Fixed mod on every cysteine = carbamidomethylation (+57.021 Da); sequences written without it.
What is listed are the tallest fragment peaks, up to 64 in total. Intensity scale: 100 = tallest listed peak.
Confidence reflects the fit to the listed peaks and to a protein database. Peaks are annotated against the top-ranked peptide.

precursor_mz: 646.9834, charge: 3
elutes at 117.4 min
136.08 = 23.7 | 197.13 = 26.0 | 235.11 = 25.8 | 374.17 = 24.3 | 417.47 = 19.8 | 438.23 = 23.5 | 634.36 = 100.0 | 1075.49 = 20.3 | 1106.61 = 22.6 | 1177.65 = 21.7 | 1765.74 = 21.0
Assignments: 136.08 -> immonium Y; 197.13 -> int. VP; 374.17 -> int. PFE; 438.23 -> y3; 634.36 -> y5; 1075.49 -> b10
Candidate sequences:
#1 GDMGIEVPFEMVPVYQK (confidence 60%)
#2 something unlisted (confidence 40%)
Neutral mass: 1937.928 Da

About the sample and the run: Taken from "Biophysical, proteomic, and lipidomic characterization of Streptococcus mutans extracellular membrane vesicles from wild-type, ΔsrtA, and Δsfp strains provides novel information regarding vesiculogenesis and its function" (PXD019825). Sample origin: Streptococcus mutans serotype C. Experimental condition: material: cytoplasmic membrane; medium: Terleckyj defined medium; genotype: sfp deletion. Digested with trypsin. Mass spectrometer used: Q Exactive HF.